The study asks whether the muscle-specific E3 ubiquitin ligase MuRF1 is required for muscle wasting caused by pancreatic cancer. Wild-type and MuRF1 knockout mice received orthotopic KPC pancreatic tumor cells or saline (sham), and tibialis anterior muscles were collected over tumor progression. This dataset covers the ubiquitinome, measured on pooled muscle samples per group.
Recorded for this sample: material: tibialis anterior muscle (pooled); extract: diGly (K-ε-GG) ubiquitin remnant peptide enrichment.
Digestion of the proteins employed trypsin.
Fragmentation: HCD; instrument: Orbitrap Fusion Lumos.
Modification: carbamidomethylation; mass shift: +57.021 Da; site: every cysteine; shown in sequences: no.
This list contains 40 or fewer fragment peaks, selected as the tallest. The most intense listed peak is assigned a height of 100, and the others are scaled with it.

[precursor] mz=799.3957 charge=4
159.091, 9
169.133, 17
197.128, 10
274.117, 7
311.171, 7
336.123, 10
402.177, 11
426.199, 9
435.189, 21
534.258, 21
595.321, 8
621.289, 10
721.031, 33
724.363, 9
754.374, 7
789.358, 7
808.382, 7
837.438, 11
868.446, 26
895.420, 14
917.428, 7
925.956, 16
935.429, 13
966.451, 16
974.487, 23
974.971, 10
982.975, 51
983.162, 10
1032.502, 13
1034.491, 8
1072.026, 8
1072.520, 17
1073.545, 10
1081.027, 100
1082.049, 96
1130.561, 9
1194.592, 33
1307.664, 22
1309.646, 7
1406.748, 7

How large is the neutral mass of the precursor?
The value is 3193.554 Da, the product of (m/z − 1.00728) and 4.

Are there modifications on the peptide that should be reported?
Yes. What should be reported: oxidation on M3.

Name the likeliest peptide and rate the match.
STM[+15.9949]VVSWQVPVNDGGSQVIGYHLEYKER, 99%

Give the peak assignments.
imm W 159.09 | int. VP-CO 169.13 | int. VP 197.13 | int. SW 274.12 | int. PVN 311.17 | b3+ 336.12 | int. SWQ 402.18 | int. PVND 426.20 | b4+ 435.19 | b5+ 534.26 | y4+ 595.32 | b6+ 621.29 | y19+++ 721.03 | y5+ 724.36 | b7-H2O+ 789.36 | y6+ 837.44 | y15++ 868.45 | b8-H2O+ 917.43 | y16++ 925.96 | b8+ 935.43 | y7+ 974.49 | y17++ 982.98 | y18++ 1032.50 | b9+ 1034.49 | y19-H2O++ 1072.03 | y19-NH3++ 1072.52 | y19++ 1081.03 | y20++ 1130.56 | y9+ 1194.59 | y10+ 1307.66 | y11+ 1406.75

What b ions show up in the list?
b3, b4, b5, b6, b8 and b9.